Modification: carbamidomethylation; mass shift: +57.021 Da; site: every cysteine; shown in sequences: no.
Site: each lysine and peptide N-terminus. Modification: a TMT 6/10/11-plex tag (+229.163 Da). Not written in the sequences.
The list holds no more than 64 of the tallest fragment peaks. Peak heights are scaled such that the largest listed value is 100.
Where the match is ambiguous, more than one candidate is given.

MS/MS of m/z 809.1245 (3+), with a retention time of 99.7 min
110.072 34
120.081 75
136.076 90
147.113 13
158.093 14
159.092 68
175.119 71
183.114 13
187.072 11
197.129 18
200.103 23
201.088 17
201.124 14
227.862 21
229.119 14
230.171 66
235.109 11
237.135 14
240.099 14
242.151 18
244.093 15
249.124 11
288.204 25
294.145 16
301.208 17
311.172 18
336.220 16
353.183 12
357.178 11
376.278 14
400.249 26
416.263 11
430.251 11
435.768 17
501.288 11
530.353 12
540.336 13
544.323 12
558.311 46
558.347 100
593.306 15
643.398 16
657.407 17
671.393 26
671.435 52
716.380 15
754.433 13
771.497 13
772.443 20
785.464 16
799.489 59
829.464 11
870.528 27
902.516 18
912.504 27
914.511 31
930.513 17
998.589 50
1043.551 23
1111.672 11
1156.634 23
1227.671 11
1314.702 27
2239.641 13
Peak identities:
* 175.119 = y1 +R
* 288.204 = y2 +I
* 416.263 = y3 +Q
* 544.323 = y4 +Q
* 657.407 = y5 +L
* 785.464 = y6 +Q
* 914.511 = y7 +E
* 1043.551 = y8 +E
* 1156.634 = y9 +L
* 1227.671 = y10 +A
* 1314.702 = y11 +S
* 558.347 = b3 +LSQ
* 671.435 = b4 +I
* 799.489 = b5 +Q
* 870.528 = b6 +A
* 998.589 = b7 +Q
* 1111.672 = b8 +I
* 158.093 = y1-NH3
* 540.336 = b3-H2O
* 530.353 = a3
* 771.497 = a5
* 230.171 = whole tag
Putative peptide: LSQIQAQISALEEQLQQIR
Confidence in the match: 0.99
Formula: C102[13C]4H182N29[15N]O34
Precursor error: -0.9 ppm
Share of listed intensity explained: 43%
Bond coverage: 16 of 18
Organism: Homo sapiens
Neutral mass: 2424.352 Da

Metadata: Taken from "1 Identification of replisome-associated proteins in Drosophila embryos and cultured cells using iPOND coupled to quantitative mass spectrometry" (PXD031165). The sample originates from Drosophila melanogaster. Recorded for this sample: extract: iPOND streptavidin pull-down of EdU-labelled nascent chromatin; multiplexed conditions: EdU pulse and thymidine chase replicates. enzyme=trypsin. The technique used to fragment the peptides was HCD.